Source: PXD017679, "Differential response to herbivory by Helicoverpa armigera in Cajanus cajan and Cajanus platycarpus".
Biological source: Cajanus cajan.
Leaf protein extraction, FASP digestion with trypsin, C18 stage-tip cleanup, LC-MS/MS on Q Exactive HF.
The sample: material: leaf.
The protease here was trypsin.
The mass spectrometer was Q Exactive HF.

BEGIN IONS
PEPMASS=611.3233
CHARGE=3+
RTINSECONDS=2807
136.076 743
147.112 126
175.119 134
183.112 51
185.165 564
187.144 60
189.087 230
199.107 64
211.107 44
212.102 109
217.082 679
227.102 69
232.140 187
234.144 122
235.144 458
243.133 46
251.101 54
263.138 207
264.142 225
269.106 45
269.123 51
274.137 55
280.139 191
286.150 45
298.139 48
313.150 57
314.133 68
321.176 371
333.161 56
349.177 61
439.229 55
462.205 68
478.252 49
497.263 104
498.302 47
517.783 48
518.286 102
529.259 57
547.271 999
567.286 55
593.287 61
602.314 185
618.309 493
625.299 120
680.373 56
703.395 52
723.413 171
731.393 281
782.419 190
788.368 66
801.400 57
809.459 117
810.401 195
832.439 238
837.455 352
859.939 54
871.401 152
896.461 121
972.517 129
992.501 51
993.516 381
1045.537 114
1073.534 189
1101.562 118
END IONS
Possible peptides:
#1 LVERPQNYTLAPESSK - 0.99
Precursor mass error: +0.3 ppm; Matched intensity: 59%; Cleavages seen: 12 of 15; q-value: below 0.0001; Protein's organism: Cajanus cajan
Interpreted peaks: 547.271 y5; 136.076 imm Y; 217.082 internal ES; 185.165 a2; 618.309 y6; 321.176 y3; 837.455 b7; 731.393 y7; 832.439 y8; 189.087 internal ES-CO; 810.401 y14++; 723.413 b6; 147.112 y1; 234.144 y2; 1101.562 b9; 809.459 a7; 227.102 internal PE; 314.133 internal PES; 199.107 internal PE-CO; 801.400 y14-H2O++; 529.259 y5-H2O; 274.137 y5++; 859.939 y15++; 298.139 internal APE; 498.302 b4; 286.150 internal ER